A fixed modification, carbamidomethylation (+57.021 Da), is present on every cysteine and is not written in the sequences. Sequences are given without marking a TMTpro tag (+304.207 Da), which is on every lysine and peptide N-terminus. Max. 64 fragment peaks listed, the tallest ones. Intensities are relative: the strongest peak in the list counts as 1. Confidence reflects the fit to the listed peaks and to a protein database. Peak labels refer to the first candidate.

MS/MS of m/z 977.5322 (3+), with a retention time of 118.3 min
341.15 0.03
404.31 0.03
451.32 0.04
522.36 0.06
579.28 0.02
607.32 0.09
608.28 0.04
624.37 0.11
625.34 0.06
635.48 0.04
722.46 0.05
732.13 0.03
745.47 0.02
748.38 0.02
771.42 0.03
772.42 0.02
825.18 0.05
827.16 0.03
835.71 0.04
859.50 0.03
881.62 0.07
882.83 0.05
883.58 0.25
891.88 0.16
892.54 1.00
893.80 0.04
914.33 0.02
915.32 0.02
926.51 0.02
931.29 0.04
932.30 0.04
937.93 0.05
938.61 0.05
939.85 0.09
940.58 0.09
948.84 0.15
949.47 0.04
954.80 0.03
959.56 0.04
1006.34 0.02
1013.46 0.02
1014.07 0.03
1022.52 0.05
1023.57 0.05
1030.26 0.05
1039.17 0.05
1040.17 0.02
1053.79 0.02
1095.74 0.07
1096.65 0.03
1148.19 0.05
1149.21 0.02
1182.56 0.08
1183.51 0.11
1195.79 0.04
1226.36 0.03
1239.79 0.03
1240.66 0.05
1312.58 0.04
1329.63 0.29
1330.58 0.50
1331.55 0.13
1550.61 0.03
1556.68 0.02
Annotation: y1 +K 451.32, y2 +A 522.36, y3 +L 635.48, y4 +S 722.46, y6 +SM 940.58, b11^2+ 732.13, b13^2+ +DA 825.18, b14^2+ +L 881.62, b17^2+ +IDS 1039.17
Candidates:
* YAPTEAQLNAVDALIDSMSLAK via the M+1 peak [60%]
* YAPTEAQLN(deam)AVDALIDSMSLAK [15%]
* something else [25%]

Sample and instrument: Material from Homo sapiens was analysed. The sample: material: retina (macular punch inferior to fovea); mixed in multiplex: post-mortem interval 12 h and 18 h, 7 donors; fraction: high pH fraction 34% acetonitrile. Enzyme: trypsin. Instrument: Orbitrap Eclipse (fragmentation by CID). MS2 resolution: low (0.5 m/z tolerance).